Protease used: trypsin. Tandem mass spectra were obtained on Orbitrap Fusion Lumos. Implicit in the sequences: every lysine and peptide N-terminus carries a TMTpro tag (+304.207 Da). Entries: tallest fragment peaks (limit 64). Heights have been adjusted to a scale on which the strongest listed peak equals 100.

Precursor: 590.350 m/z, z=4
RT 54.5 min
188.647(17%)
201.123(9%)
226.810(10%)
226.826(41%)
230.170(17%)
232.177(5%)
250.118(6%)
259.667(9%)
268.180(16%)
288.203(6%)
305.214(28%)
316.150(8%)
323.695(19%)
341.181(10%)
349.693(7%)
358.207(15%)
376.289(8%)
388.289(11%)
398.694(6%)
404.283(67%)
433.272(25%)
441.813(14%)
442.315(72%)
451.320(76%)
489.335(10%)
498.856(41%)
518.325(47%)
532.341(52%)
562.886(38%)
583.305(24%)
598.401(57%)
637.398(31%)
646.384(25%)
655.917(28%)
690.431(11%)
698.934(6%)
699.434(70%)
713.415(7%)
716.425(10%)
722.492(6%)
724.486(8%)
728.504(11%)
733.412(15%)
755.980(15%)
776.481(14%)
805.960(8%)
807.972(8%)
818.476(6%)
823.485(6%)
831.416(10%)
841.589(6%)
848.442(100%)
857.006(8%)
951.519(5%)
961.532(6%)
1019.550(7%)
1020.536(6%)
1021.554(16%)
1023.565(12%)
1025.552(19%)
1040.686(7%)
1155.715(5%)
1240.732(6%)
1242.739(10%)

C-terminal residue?
Lysine (K).

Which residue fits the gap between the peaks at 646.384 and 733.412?
Measured gap 87.028 versus residue mass 87.032: a match to serine (S).

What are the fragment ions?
{"y1+ +K": 451.320, "y2++ +K": 442.315, "y3++ +I": 498.856, "y4++ +Q": 562.886, "y5++ +A": 598.401, "y6++ +D": 655.917, "y7++ +S": 699.434, "y8++ +I": 755.980, "y10++ +SD": 857.006, "b1+ +V": 404.283, "b2+ +N": 518.325, "b3+ +Q": 646.384, "b4+ +S": 733.412, "b5+ +D": 848.442, "b6+ +I": 961.532, "y7-H2O++": 690.431, "b5-NH3+": 831.416, "a1+": 376.289, "int. IS": 201.123, "int. SDI": 316.150, "intact tag": 305.214}

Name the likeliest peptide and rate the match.
VNQSDISDAQIKK
Match confidence: 99%
Runners-up: none

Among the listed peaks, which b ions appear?
b1, b2, b3, b4, b5 and b6.

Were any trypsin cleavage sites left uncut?
The number of missed sites is 1: after K12.

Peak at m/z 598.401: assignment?
It is y5++ at m/z 598.401: the last 5 residues (AQIKK), charge 2+.

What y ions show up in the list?
y1, y2, y3, y4, y5, y6, y7, y8 and y10.